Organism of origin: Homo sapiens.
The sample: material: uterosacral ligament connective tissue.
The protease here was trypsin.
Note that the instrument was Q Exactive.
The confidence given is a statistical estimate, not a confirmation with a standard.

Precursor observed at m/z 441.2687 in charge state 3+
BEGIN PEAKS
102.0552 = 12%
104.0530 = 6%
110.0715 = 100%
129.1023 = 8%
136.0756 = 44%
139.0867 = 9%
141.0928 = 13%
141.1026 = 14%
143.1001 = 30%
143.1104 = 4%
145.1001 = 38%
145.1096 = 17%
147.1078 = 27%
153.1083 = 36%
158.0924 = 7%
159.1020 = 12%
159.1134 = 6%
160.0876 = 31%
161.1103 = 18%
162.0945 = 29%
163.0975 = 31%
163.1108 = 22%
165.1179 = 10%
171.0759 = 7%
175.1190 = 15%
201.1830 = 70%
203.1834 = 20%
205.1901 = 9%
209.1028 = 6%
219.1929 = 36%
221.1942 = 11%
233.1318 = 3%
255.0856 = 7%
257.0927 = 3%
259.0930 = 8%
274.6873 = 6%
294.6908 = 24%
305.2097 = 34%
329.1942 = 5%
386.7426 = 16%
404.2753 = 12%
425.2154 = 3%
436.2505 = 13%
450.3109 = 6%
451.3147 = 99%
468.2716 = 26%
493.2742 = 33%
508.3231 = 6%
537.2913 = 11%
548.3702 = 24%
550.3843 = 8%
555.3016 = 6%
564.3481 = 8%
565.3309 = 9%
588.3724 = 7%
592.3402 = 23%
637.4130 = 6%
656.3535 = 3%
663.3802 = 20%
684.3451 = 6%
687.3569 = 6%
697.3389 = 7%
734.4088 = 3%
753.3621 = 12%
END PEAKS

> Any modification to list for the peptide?
Yes, namely an iTRAQ 8-plex tag on the N-terminus and an iTRAQ 8-plex tag on K7.

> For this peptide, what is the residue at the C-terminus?
Lysine, K.

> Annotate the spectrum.
451.3147 y1, 588.3724 y2, 294.6908 y2^2, 436.2505 b1, 493.2742 b2, 592.3402 b3, 663.3802 b4, 734.4088 b5, 564.3481 a3, 104.0530 M immonium, 110.0715 H immonium, 305.2097 whole tag

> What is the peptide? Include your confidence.
(itraq8)-MGVAAHK(itraq8)
Match confidence: firm
Lower-ranked matches: -

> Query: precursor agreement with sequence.
Compared with the calculated m/z (441.2672), the error amounts to +3.4 ppm.

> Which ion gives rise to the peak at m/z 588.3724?
m/z: 588.3724 | Ion: y2 | Description: the last 2 residues (HK), charge 1+

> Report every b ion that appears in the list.
b1, b2, b3, b4 and b5.